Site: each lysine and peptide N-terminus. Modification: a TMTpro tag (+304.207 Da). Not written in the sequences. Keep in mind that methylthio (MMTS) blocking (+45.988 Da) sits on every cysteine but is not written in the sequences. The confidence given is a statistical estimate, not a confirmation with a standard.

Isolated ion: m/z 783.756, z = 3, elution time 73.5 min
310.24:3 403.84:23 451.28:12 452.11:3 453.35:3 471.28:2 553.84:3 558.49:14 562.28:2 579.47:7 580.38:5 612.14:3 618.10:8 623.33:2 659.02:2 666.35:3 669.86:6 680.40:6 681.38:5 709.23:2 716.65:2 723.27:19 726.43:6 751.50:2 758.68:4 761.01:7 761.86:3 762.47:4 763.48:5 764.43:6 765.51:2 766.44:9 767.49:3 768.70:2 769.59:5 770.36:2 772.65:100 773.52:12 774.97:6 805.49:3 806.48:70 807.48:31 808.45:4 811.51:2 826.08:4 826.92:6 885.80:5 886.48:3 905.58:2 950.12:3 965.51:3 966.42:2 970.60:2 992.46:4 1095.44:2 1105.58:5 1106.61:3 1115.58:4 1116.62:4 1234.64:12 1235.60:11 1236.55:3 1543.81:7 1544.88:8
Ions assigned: y1 at 451.28, y4 at 806.48, y4++ at 403.84, y5 at 905.58, y7 at 1115.58, y7++ at 558.49, b6 at 992.46, b7 at 1105.58, b8 at 1234.64, b9++ at 666.35, b10++ at 723.27, b11 at 1543.81, b11++ at 772.65, b11-H2O++ at 763.48, y1 13C at 452.11, y4 13C at 807.48, b7 13C at 1106.61, b8 13C at 1235.60, b11 13C at 1544.88
Best match: QEDAPM[Oxidation]IEPLVPEEK (prob. 0.99)
Mods: oxidation on M6
Share of listed intensity explained: 66%
Bond coverage: 7 of 14
From protein: Isoform 2 of Band 4.1-like protein 3 (EPB41L3, Q9Y2J2-2)
Taxon: Homo sapiens

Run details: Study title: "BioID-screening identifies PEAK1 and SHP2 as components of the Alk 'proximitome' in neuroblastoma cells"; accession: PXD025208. Material from Homo sapiens was analysed. Recorded for this sample: strain: neuroblastoma cell line expressing inducible ALK-BirA*; material: cells; extract: streptavidin pull-down of biotinylated proteins. Protease for the digest: trypsin. Fragmentation: CID; instrument: Orbitrap Fusion Lumos. Low-resolution MS/MS; allow 0.5 m/z on fragment masses.